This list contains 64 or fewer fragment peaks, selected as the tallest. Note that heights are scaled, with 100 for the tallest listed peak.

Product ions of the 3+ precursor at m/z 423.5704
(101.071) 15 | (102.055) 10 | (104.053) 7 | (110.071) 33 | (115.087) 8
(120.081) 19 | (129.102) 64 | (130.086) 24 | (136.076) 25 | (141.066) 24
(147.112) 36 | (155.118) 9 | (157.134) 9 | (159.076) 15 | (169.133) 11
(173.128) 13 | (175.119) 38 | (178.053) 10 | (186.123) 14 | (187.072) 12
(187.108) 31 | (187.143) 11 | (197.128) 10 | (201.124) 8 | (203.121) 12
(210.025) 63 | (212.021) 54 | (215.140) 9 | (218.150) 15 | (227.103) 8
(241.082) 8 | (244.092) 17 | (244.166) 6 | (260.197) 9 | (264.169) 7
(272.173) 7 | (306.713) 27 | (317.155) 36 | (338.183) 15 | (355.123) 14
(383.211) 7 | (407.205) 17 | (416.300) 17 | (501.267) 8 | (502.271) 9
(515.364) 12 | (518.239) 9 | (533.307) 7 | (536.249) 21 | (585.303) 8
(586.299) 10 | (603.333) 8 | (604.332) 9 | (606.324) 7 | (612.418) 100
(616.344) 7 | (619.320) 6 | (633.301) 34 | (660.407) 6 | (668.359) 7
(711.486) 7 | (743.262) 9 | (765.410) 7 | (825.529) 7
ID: ADQENVPVLKR (prob. 99%)
Chemical formula: C54H93N17O18; Theoretical neutral mass: 1267.6884 Da; Precursor mass error: +0.7 ppm; Intensity explained: 24%; Backbone bonds with an ion: 7 of 10; Measured neutral mass: 1267.689 Da
Peak identities: y1 175.119, y3 416.300, y4 515.364, y5 612.418, y5++ 306.713, y6 711.486, y7 825.529, b2 187.072, y9-NH3++ 533.307, a2 159.076, Q immonium 101.071, E immonium 102.055

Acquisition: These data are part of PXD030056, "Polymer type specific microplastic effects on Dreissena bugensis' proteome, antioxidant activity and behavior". The sample originates from Dreissena rostriformis bugensis. Sample conditions: material: digestive gland. Proteins were cut into peptides with trypsin. Run on Q Exactive HF-X.